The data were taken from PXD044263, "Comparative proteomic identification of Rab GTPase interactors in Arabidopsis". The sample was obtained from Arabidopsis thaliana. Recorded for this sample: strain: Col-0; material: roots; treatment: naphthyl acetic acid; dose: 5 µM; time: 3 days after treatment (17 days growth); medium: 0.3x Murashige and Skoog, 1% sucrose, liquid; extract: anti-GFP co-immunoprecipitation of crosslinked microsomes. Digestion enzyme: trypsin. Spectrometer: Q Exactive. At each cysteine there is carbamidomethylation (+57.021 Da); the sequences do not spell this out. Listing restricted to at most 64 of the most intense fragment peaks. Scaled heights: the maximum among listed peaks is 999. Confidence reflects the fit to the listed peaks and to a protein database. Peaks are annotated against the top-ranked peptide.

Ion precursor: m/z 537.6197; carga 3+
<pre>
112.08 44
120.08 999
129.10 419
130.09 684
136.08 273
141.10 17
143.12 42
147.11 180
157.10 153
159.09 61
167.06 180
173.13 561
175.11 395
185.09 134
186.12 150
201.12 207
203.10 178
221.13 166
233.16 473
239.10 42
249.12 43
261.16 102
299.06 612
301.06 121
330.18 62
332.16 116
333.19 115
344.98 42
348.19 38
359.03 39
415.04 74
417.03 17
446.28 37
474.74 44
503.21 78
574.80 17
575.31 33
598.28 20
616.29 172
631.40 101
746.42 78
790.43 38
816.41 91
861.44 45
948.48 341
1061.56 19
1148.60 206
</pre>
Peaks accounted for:
y1	147.11
y2	333.19
y3	446.28
y5	631.40
y6	746.42
y7	861.44
y8	948.48
y8(2+)	474.74
y9	1061.56
y10	1148.60
y10(2+)	574.80
b2	203.10
y1-H2O	129.10
y1-NH3	130.09
b2-H2O	185.09
b3-H2O	332.16
a2	175.11
IS-CO internal	173.13
GK internal	186.12
IS internal	201.12
TF-CO internal	221.13
FI-CO internal	233.16
TF internal	249.12
FI internal	261.16
FIS-H2O internal	330.18
FIS internal	348.19
immonium F	120.08
immonium W	159.09
What it could be:
1. TTFISLSDDGKIWK | 0.99
Formula: C74H115N17O23
Precursor mass error: +1.3 ppm